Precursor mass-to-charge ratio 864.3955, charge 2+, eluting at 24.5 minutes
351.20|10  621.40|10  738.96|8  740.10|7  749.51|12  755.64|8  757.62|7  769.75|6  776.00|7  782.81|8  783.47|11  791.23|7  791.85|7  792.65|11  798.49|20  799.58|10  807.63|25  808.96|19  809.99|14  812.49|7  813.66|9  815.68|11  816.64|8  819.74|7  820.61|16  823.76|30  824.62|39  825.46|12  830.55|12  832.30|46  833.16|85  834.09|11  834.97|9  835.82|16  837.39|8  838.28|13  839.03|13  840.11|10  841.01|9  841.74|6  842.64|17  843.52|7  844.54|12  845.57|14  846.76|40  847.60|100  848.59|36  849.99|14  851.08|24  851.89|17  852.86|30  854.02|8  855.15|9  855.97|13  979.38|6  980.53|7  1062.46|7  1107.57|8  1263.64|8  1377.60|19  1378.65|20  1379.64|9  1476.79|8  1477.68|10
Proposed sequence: NHVNSNNQAQQM(ox)AQK, probability 0.90
Chemical formula: C67H110N26O26S; Monoisotopic mass: 1726.7805 Da; Error: -2.4 ppm; Cleavages seen: 8 of 14; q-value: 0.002; Termini: one end was not made by the enzyme; Stretches of unproven order: S5-N6, N7-Q8, Q11-K15
Identified fragments: b3 (351.20), y5 (621.40), y13++ (738.96), y6 (749.51), y14++ (807.63), y7 (820.61), b9 (979.38), y9 (1062.46), b10 (1107.57), y11 (1263.64), y12 (1377.60), y12 isotope (1378.65), y13 (1476.79)

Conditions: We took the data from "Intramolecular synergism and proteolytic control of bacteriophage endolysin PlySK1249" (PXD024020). The study's record names Streptococcus agalactiae FSL S3-026 and Streptococcus dysgalactiae subsp. equisimilis SK1249. The enzyme used for digestion was trypsin. Fragment tolerance: 0.5 m/z.